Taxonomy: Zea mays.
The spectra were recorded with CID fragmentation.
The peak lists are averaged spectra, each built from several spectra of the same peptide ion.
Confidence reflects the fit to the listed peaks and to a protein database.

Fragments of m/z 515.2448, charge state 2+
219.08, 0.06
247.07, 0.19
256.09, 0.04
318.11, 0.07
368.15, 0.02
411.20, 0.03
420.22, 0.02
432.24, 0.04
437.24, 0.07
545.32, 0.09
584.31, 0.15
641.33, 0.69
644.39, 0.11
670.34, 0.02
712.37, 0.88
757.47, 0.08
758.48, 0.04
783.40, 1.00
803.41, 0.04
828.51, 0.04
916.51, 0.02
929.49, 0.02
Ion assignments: 219.08 (a2); 247.07 (b2); 318.11 (b3); 368.15 (GFY internal); 420.22 (y3-17); 437.24 (y3); 584.31 (y4); 641.33 (y5); 712.37 (y6); 783.40 (y7)
Possible identities: {"DMAAGFYVR": 0.99}
Formula: C46H68N12O13S